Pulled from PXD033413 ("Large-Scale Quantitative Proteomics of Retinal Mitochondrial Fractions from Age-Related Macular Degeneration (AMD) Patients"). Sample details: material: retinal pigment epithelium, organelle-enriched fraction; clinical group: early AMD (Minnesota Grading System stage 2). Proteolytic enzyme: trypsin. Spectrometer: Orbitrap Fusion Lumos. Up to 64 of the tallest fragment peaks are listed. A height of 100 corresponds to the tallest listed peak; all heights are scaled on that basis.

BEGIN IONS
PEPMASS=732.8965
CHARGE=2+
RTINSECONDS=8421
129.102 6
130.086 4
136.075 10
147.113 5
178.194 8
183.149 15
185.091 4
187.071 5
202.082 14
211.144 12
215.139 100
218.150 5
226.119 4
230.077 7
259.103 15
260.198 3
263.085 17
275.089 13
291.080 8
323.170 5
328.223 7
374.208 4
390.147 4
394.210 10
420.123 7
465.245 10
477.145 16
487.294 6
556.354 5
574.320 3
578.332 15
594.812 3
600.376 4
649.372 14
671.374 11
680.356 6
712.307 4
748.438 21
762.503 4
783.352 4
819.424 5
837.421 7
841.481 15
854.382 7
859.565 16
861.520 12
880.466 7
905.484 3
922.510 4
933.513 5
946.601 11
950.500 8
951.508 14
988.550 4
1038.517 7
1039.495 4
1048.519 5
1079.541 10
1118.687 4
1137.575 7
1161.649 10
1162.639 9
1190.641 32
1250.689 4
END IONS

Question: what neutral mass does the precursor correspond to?
It is 1463.778 Da, since (m/z − 1.00728) × 2 gives that value.

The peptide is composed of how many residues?
A total of 16 residues.

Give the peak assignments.
215.139 -> y2 +PV | 328.223 -> y3 +L | 202.082 -> b2 +NS | 259.103 -> b3 +G | 390.147 -> b4 +M | 712.307 -> b8 | 783.352 -> b9 +A | 854.382 -> b10 +A | 1038.517 -> b12 +IA | 1137.575 -> b13 +V | 226.119 -> PGA internal | 323.170 -> PPGA internal | 394.210 -> PPGAA internal | 465.245 -> PPGAAA internal

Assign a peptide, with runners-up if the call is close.
NSGMPPGAAAIAVLPV [very strong, 99%]